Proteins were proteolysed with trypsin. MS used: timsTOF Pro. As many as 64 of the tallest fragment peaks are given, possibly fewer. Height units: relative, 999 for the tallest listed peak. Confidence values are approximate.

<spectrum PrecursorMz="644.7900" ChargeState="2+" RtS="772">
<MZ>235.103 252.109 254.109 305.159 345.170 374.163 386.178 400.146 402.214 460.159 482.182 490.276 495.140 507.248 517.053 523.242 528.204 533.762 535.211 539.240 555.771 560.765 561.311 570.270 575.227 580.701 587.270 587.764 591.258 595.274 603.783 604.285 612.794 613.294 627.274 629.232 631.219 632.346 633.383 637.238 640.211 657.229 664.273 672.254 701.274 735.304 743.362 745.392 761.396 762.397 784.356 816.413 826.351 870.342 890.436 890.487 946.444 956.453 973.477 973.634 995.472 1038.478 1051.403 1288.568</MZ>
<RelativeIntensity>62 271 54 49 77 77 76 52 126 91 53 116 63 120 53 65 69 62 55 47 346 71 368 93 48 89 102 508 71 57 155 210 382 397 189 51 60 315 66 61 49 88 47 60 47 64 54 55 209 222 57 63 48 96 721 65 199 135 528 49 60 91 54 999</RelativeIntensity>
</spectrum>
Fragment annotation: 490.28 = y(4); 561.31 = y(5); 632.35 = y(6); 761.40 = y(7); 890.44 = y(8); 587.76 = y(10)²⁺; 252.11 = b(3); 657.23 = b(6); 870.34 = b(9); 305.16 = y(2)-NH3; 402.21 = y(3)-NH3; 973.48 = y(9)-CH4SO; 555.77 = y(10)-CH4SO²⁺; 735.30 = b(8)-CH4SO; 629.23 = a(6); 612.79 = precursor-CH4SO²⁺; 1288.57 = precursor; 613.29 = precursor-CH4SO²⁺ 13C
Sequence: GGHM(+15.99)EEAAAPFR - 99%
Modifications: oxidation on M4; Chemical formula: C54H81N17O18S; Calculated mass: 1287.5666 Da; Bond coverage: 8 of 11; Source protein: Complement component c3b, tandem duplicate 2 (LOC109047018, A0A8C2FSH7); Observed mass: 1287.565 Da